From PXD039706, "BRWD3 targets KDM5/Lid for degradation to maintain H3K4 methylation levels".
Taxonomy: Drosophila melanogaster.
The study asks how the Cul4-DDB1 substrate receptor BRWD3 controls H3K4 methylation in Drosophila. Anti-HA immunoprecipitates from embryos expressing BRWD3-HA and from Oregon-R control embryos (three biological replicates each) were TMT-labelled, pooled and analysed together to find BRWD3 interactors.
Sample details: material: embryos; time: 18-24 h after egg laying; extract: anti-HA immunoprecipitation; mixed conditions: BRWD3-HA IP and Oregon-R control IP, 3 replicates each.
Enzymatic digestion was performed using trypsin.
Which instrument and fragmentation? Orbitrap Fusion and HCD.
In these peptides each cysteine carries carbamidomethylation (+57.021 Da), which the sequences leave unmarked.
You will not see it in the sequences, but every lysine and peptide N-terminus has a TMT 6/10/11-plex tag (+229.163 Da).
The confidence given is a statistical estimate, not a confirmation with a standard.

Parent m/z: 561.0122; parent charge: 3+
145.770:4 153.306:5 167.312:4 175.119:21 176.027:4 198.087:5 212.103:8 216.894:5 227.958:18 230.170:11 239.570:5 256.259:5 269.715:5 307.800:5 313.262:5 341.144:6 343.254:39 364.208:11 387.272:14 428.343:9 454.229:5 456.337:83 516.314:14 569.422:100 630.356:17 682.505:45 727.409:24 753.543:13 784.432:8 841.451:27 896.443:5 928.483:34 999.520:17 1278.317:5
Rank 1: LIILASGGPNELVR - 0.99
Mods: only the fixed ones
Bonds covered: 12 of 13
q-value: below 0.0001
Source protein: Armadillo segment polarity protein (arm, P18824)
Position in protein: 321-334
Observed mass: 1680.015 Da
Order not shown by the fragments: L12-V13
Peak assignments:
y1: 175.119
y3: 387.272
y4: 516.314
y5: 630.356
y6: 727.409
y6++: 364.208
y7: 784.432
y8: 841.451
y9: 928.483
y10: 999.520
b1: 343.254
b2: 456.337
b3: 569.422
b4: 682.505
b5: 753.543
a2: 428.343
int(PN): 212.103
int(PNE): 341.144
int(PNEL): 454.229
cleaved tag: 230.170